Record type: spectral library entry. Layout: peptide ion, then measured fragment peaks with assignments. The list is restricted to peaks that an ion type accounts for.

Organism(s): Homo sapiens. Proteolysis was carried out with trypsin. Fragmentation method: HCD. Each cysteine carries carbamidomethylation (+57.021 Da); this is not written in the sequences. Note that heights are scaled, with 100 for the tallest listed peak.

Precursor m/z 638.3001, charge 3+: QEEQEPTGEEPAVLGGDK
101.071:7% "a1"
102.055:43% "E immonium"
129.102:12% "y1-H2O"
130.086:8% "y1-NH3"
147.113:8% "y1"
241.081:11% "b2-NH3"
258.108:10% "b2"
369.136:8% "b3-H2O"
376.182:23% "y4"
378.717:34% "y8++"
387.147:6% "b3"
489.263:21% "y5"
514.213:7% "internal-PTGEE"
588.337:11% "y6"
644.249:22% "b5"
659.373:8% "y7"
756.425:100% "y8"
885.462:9% "y9"
Confidence: 0.99

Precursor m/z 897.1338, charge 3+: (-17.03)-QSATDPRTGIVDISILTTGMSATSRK
201.124:7% "internal-IS"
353.145:5% "b4-H2O"
371.156:6% "b4"
468.171:8% "b5-H2O"
469.740:5% "y9++"
486.182:7% "b5"
491.294:7% "y4"
520.265:10% "y10++"
562.331:11% "y5"
576.805:9% "y11++"
612.800:6% "b12++"
624.382:5% "internal-PRTGIV"
649.363:28% "y6"
669.340:5% "b13++"
669.837:7% "b13++ M+1"
703.849:12% "b14-H2O++"
712.853:15% "b14++"
760.393:7% "b15-H2O++"
780.403:18% "y7"
837.423:63% "y8"
938.472:57% "y9"
1010.490:25% "b10"
1021.509:5% "y10-H2O"
1039.520:100% "y10"
1109.557:30% "b11"
1152.604:55% "y11"
1224.589:55% "b12"
1265.683:12% "y12"
1337.665:14% "b13"
1338.669:15% "b13 M+1"
1352.724:16% "y13"
1406.691:41% "b14-H2O"
1424.702:26% "b14"
1537.787:20% "b15"
1538.789:23% "b15 M+1"
1650.876:7% "b16"
Confidence: 0.99

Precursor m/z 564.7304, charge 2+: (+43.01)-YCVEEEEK
84.081:10% "K-NH3 immonium"
102.055:5% "E immonium"
129.102:19% "y1-H2O"
130.086:9% "y1-NH3"
133.043:49% "C(cam) immonium"
136.076:100% "Y immonium"
147.113:27% "y1"
179.081:89% "a1"
207.076:31% "b1"
232.112:9% "internal-CV-CO"
258.145:9% "y2-H2O"
259.093:7% "internal-EE"
260.107:5% "internal-CV"
276.155:15% "y2"
367.107:25% "b2"
387.186:8% "y3-H2O"
388.135:5% "internal-EEE"
389.149:5% "internal-CVE"
405.198:10% "y3"
461.695:12% "y7++"
516.231:6% "y4-H2O"
534.240:21% "y4"
645.271:12% "y5-H2O"
663.283:55% "y5"
762.351:91% "y6"
905.357:6% "y7-NH3"
922.382:59% "y7"
Confidence: 0.99

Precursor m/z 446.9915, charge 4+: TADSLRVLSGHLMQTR
145.097:60% "a2"
173.092:18% "b2"
175.119:9% "y1"
259.141:3% "y2-NH3"
276.167:5% "y2"
387.201:4% "y3-NH3"
393.208:17% "y6++"
404.227:19% "y3"
465.234:4% "y8++"
472.250:4% "internal-DSLR"
499.949:23% "y13+++"
518.238:3% "y4-NH3"
535.266:97% "y4"
538.292:61% "y14+++"
561.970:40% "y15+++"
640.850:5% "y11-NH3++"
648.351:100% "y5"
749.422:7% "y13++"
785.409:5% "y6"
806.935:5% "y14++"
929.463:9% "y8"
1000.538:4% "b10"
Confidence: 0.99

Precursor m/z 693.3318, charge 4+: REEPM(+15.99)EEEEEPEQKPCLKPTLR
101.072:9% "Q immonium"
102.056:46% "E immonium"
175.120:28% "y1"
286.151:11% "b2"
330.143:7% "b5++"
355.163:23% "internal-PEQ"
371.175:9% "internal-PCL"
387.199:10% "a3"
415.195:56% "b3"
486.305:40% "y4"
489.610:12% "y12+++"
492.786:12% "y8++"
512.249:11% "b4"
556.834:9% "y9++"
595.286:12% "b5-CH4SO"
612.352:10% "y10-NH3++"
614.402:9% "y5"
659.280:24% "b5"
724.323:12% "b6-CH4SO"
733.910:33% "y12++"
788.323:20% "b6"
853.375:9% "b7-CH4SO"
917.367:10% "b7"
984.569:100% "y8"
1046.405:11% "b8"
1112.670:9% "y9"
Confidence: 0.99

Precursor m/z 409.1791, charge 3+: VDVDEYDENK
102.056:13% "E immonium"
129.102:21% "y1-H2O"
130.086:5% "y1-NH3"
136.076:100% "Y immonium"
147.113:11% "y1"
187.108:25% "a2"
197.093:1% "b2-H2O"
215.103:35% "b2"
217.082:10% "internal-DE-CO"
227.066:1% "internal-DE-H2O"
243.145:2% "y2-H2O"
244.129:6% "y2-NH3"
245.077:22% "internal-DE"
261.156:16% "y2"
279.096:2% "internal-YD"
314.171:5% "b3"
326.135:2% "y5-NH3++"
330.130:7% "internal-DVD"
344.145:8% "internal-VDE"
372.188:13% "y3-H2O"
390.198:8% "y3"
429.196:10% "b4"
459.171:13% "internal-DVDE"
487.213:2% "y4-H2O"
488.199:4% "y4-NH3"
505.225:43% "y4"
668.287:7% "y5"
912.360:2% "y7"
Confidence: 0.99